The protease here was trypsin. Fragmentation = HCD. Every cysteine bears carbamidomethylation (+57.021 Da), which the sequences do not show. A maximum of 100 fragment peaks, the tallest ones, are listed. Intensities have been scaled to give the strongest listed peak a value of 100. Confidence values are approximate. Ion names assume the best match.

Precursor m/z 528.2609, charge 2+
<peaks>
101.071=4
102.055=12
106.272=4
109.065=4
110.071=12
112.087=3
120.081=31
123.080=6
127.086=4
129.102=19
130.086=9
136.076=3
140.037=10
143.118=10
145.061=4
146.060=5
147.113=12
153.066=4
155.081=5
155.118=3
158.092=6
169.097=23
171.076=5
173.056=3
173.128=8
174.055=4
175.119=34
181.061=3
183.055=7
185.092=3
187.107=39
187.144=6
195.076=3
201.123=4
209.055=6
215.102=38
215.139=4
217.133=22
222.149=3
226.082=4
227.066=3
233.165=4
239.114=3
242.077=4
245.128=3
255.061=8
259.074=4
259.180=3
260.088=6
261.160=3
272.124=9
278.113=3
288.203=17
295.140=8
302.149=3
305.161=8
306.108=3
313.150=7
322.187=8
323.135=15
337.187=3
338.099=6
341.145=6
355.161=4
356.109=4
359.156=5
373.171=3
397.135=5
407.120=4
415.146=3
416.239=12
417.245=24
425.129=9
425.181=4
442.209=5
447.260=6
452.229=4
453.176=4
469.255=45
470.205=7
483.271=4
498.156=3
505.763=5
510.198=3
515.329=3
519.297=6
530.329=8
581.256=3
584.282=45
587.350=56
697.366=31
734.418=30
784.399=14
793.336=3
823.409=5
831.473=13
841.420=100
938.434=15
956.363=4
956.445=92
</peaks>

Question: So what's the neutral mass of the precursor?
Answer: The neutral mass is 1054.507 Da, from (m/z − 1.00728) × 2.

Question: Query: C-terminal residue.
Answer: Arginine, symbol R.

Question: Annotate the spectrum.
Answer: 175.12 y1+, 322.19 y2+, 469.26 y3+, 584.28 y4+, 697.37 y5+, 784.40 y6+, 841.42 y7+, 956.45 y8+, 215.10 b2+, 272.12 b3+, 359.16 b4+, 158.09 y1-NH3+, 305.16 y2-NH3+, 452.23 y3-NH3+, 823.41 y7-H2O+, 938.43 y8-H2O+, 341.15 b4-H2O+, 187.11 a2+, 145.06 internal-GS, 173.06 internal-DG, 173.13 internal-SI-CO, 201.12 internal-SI, 242.08 internal-DGS-H2O, 260.09 internal-DGS, 373.17 internal-DGSI, 112.09 immonium R-NH3, 120.08 immonium F

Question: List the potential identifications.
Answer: VDGSIDFFR - secure

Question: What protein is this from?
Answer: Ficolin-1 (Fcn1, O70165), residues 170 to 178 (other genes whose proteins hold it: 1).

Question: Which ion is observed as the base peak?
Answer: That's y7+ at m/z 841.420, in other words the last 7 residues (GSIDFFR), charge 1+.